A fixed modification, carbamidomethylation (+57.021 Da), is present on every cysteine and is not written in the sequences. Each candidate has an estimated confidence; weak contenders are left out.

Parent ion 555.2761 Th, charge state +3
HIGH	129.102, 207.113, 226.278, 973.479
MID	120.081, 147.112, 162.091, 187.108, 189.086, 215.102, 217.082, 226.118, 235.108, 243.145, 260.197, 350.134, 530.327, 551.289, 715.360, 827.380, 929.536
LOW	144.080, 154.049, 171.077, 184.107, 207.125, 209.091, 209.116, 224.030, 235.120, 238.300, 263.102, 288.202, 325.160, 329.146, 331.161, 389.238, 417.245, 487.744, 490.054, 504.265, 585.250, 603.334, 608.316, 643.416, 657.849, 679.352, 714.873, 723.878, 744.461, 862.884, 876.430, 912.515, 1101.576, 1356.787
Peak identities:
ion	m/z
y1 +K	147.112
y2 +L	260.197
y3 +E	389.238
y4 +D	504.265
y5 +V	603.334
y8 +GSE	876.430
y9 +P	973.479
y10 +K	1101.576
y10++	551.289
y11++ +N	608.316
y12++ +V	657.849
y13++ +D	715.360
b2 +SF	235.108
b3 +D	350.134
y1-H2O	129.102
a2	207.113
int. DV-CO	187.108
int. SE-CO	189.086
int. DV	215.102
int. SE	217.082
int. NK	243.145
int. FD	263.102
int. DVN	329.146
int. PGSEVD	585.250
F immonium	120.081
Call: SFDVNKPGSEVDELK
Estimated confidence: 99%
Mods: none
Elemental formula: C72H114N18O27
Precursor error: -2.2 ppm
Intensity explained: 71%
Bonds covered: 11 of 14
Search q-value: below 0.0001
Protein's organism: Chlamydomonas reinhardtii
Measured neutral mass: 1662.806 Da
Residues the ladder does not order: S1-F2, G8-E10

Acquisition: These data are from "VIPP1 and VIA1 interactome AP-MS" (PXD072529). Organisms in this study: Synechocystis sp. PCC 6803 and Chlamydomonas reinhardtii. The sample: extract: co-immunoprecipitation eluate, in-gel trypsin digest. Proteins were cut into peptides with trypsin. Fragmentation method: HCD.